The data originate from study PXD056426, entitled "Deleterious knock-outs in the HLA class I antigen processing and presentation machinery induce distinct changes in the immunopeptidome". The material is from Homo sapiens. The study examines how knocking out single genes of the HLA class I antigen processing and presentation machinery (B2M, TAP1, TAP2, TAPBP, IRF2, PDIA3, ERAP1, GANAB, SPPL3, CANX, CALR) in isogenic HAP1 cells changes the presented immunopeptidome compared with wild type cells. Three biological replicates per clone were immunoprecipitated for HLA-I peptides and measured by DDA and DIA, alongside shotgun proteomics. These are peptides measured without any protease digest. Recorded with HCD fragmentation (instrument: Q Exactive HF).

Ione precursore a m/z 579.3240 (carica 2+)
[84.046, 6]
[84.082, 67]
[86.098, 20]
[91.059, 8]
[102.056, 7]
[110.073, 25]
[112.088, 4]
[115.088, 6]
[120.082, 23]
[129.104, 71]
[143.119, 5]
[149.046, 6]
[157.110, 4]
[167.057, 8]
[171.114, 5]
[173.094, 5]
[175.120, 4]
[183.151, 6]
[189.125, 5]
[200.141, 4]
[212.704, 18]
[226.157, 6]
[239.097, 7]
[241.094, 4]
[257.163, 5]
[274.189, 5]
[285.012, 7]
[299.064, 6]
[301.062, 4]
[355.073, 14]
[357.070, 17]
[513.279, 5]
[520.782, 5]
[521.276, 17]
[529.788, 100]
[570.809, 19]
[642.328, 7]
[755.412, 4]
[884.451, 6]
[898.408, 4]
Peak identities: 84.05 (imm E-H2O); 86.10 (imm L/I); 102.06 (imm E); 112.09 (imm R-NH3); 257.16 (y2-NH3); 274.19 (y2); 513.28 (b4); 520.78 (b8^2); 570.81 (prec-NH3^2); 642.33 (b5); 755.41 (b6); 884.45 (b7)
Ranking:
- RINEEIERV	90%
Modifications: none | Molecular formula: C48H84N16O17 | Calculated mass: 1156.6200 Da | Protein: Cullin-3 (CUL3, Q13618) | Location: 240-248 | Organism: Homo sapiens